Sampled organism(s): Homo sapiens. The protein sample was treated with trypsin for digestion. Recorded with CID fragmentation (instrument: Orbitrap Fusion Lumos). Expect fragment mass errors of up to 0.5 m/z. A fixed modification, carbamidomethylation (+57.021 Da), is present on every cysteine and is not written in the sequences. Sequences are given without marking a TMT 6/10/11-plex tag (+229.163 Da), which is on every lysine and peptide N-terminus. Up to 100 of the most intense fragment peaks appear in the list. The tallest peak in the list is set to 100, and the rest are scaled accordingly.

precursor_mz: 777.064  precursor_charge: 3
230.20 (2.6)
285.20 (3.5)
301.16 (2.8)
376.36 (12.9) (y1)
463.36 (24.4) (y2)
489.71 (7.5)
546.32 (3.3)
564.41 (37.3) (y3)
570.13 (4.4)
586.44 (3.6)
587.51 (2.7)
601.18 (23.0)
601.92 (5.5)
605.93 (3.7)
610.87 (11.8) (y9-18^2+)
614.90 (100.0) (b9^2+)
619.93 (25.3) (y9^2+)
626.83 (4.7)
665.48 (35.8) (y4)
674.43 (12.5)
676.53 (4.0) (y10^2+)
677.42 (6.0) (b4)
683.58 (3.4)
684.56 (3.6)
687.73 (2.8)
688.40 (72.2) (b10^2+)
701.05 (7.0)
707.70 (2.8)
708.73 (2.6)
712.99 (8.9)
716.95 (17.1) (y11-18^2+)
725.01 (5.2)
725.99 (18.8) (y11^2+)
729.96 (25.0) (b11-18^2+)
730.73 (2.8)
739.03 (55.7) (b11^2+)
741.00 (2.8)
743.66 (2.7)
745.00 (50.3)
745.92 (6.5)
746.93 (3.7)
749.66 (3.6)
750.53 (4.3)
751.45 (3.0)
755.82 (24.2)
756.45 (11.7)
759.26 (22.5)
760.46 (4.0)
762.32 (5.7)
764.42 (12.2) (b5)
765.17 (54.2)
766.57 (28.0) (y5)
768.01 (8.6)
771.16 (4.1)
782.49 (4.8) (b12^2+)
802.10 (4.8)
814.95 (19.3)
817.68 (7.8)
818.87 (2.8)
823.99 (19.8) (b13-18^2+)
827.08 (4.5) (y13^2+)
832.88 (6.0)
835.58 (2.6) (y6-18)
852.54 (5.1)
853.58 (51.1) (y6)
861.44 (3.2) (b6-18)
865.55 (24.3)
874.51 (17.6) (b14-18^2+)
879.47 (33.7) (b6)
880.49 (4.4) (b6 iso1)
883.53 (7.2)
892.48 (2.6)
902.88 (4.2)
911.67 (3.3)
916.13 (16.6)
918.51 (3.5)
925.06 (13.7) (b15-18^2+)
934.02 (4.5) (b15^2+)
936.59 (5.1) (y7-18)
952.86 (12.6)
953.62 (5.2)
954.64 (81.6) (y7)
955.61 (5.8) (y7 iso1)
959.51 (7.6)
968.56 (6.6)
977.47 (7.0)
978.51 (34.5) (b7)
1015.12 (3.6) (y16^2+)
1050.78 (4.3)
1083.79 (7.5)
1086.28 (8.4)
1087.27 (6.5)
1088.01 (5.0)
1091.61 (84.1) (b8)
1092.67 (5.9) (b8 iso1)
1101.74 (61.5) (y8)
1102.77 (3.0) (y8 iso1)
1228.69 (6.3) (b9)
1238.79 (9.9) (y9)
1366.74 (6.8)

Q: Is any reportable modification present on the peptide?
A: No, there is none to report.

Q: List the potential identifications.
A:
* ASCESDVLHFTSTTTSK (confidence 99%)

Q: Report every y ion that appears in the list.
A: y1, y2, y3, y4, y5, y6, y7, y8, y9, y10, y11, y13 and y16.

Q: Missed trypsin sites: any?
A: Count: 0.

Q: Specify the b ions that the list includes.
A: b4, b5, b6, b7, b8, b9, b10, b11, b12 and b15.